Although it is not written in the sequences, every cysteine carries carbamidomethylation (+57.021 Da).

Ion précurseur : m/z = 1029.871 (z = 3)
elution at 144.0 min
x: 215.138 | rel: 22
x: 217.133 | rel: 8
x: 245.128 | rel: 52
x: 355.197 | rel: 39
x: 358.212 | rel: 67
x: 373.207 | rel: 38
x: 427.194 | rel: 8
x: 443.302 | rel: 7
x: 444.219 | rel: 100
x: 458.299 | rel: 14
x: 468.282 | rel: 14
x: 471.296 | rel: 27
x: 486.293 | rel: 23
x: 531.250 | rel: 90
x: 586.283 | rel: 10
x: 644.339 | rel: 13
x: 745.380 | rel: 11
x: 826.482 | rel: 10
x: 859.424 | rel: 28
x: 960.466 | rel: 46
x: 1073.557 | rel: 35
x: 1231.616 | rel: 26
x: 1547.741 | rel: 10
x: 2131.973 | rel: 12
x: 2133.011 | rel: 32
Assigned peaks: 215.138 b2; 217.133 internal PF-CO; 245.128 internal PF; 355.197 b4-H2O; 358.212 internal IPF; 373.207 b4; 427.194 y4-NH3; 444.219 y4; 458.299 a5; 468.282 b5-H2O; 471.296 internal IPFL; 486.293 b5; 531.250 y5; 644.339 y6; 745.380 y7; 859.424 y8; 960.466 y9; 1073.557 y10; 1231.616 y12
Putative peptide: TITGIPFLIPTTGTGAWESALTNTLSPGDR
Assignment confidence: fairly confident
Calculated mass: 3086.5924 Da
Bond coverage: 11 of 29
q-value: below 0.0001
Precursor neutral mass: 3086.591 Da

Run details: In terms of species, the sample is from Glycine max. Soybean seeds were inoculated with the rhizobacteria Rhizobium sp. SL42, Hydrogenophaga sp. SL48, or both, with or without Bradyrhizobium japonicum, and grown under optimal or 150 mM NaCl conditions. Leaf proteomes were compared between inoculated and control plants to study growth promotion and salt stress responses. Proteolysis was carried out with trypsin. Which instrument? Q Exactive HF.